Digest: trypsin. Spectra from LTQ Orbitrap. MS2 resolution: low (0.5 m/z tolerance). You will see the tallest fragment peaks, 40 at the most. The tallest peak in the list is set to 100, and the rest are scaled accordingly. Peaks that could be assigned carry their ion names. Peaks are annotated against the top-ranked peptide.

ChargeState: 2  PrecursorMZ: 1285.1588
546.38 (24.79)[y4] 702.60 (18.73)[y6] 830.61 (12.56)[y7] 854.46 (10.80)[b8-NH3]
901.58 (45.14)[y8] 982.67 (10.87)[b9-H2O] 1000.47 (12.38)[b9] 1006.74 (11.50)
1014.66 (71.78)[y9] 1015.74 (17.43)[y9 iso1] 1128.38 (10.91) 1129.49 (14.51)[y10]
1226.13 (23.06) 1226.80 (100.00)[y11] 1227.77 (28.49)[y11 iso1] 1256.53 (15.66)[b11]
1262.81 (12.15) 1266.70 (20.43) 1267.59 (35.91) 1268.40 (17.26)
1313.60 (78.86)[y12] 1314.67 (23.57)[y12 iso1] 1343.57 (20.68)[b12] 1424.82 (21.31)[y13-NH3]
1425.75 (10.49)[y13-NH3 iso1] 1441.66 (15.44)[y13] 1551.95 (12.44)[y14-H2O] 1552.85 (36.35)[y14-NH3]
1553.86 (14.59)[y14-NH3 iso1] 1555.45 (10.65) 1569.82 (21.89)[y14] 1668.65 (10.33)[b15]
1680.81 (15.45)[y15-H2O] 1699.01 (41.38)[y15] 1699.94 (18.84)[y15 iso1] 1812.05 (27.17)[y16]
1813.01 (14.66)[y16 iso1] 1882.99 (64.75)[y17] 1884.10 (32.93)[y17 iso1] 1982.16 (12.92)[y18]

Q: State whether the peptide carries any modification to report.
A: Reportable modification: yes; carbamidomethylation on C2 and a heavy SILAC label on R23.

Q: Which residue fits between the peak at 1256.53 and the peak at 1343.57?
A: The gap amounts to 87.04; the matching residue is serine (S) at residue mass 87.03.

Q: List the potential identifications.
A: TC(+57.02)NVLVALEQQSPDIAQGVHLDR(+6.02)
Match probability: 0.99

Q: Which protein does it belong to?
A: S-adenosylmethionine synthase isoform type-2 (Mat2a, Q3THS6), residues 103 to 125.

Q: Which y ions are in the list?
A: y4, y6, y7, y8, y9, y10, y11, y12, y13, y14, y15, y16, y17 and y18.